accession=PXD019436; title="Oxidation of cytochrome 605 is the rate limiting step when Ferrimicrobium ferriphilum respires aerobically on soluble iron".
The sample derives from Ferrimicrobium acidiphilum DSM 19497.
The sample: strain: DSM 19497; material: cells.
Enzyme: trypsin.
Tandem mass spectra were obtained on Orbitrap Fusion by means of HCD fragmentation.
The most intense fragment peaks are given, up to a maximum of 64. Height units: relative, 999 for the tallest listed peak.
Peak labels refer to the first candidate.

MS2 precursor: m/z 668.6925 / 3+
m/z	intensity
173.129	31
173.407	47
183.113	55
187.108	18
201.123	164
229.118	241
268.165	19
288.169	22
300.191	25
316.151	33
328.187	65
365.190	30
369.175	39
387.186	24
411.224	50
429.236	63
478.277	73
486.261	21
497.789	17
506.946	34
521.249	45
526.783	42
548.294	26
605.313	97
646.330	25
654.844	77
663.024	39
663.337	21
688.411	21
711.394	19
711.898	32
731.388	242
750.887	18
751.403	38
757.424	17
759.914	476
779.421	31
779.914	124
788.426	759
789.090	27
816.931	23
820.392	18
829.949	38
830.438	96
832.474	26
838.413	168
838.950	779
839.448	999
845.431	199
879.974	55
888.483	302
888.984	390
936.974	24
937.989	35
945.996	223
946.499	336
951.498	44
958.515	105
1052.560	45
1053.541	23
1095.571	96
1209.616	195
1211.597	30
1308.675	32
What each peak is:
201.123  a2
229.118  b2
268.165  int. GPL
300.191  a3
316.151  int. DVT
328.187  b3
411.224  b4-H2O
429.236  b4
486.261  b5
521.249  y3
548.294  y8++
605.313  y9++
646.330  y10-NH3++
654.844  y10++
663.024  p-NH3+++
711.394  y11++
711.898  y11++ isotope
731.388  y5
751.403  y12-NH3++
759.914  y12++
779.914  y13-NH3++
788.426  y13++
829.949  y14-H2O++
830.438  y14-NH3++
838.950  y14++
839.448  y14++ isotope
845.431  y6
879.974  y15-NH3++
888.483  y15++
888.984  y15++ isotope
945.996  y16++
946.499  y16++ isotope
958.515  y7
1095.571  y8
1209.616  y9
1308.675  y10
First choice: LDVTGPLVNHLNPLQW(diox)R
Posterior probability: 0.85
Mods: dioxidation on W16
Molecular formula: C90H142N26O26
Share of listed intensity explained: 87%
Cleavages seen: 13 of 16
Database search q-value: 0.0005
From protein: Bacterial membrane protein YfhO (FEAC_03120, A0A0D8FXK0)
Location: 728-744
Protein's organism: Ferrimicrobium acidiphilum
Precursor neutral mass: 2003.056 Da